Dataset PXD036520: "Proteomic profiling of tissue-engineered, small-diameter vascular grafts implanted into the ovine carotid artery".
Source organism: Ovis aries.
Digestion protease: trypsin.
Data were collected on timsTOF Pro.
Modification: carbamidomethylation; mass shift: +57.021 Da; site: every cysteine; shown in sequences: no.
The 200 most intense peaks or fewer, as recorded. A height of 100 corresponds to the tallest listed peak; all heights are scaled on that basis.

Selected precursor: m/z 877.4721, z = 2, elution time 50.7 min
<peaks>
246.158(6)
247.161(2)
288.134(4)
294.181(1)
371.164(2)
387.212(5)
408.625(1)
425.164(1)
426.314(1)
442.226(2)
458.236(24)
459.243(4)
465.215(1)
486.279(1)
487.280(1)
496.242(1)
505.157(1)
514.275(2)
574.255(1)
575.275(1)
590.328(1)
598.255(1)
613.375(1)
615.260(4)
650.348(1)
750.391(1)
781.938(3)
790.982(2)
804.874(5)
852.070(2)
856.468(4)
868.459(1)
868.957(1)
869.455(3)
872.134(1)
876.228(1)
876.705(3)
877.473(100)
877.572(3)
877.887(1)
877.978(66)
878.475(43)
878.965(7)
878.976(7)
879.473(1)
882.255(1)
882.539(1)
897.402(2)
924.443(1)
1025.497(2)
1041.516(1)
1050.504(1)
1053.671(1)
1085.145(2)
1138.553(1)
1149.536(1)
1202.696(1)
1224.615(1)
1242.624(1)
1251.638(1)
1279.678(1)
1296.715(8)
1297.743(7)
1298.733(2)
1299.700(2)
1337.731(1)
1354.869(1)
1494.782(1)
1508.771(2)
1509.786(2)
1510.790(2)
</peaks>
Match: [Carbamyl]-MLVVLLQANRDPDAR (0.35)
Measured neutral mass: 1752.930 Da
Fragment matches:
| m/z | ion |
|---|---|
| 246.158 | y2 |
| 247.161 | y2 iso1 |
| 288.134 | b2 |
| 387.212 | b3 |
| 458.236 | y4 |
| 459.243 | y4 iso1 |
| 486.279 | b4 |
| 781.938 | y14-NH3 2+ |
| 868.459 | prec-H2O 2+ |
| 868.957 | prec-H2O 2+ iso1 |
| 877.473 | prec 2+ |
| 877.978 | prec 2+ iso1 |
| 878.475 | prec 2+ iso2 |
| 878.976 | prec 2+ iso3 |
| 897.402 | y8-NH3 |
| 1025.497 | y9-NH3 |
| 1138.553 | y10-NH3 |
| 1251.638 | y11-NH3 |
| 1279.678 | b11-NH3 |
| 1296.715 | b11 |
| 1508.771 | b13 |
| 1509.786 | b13 iso1 |
| 1510.790 | b13 iso2 |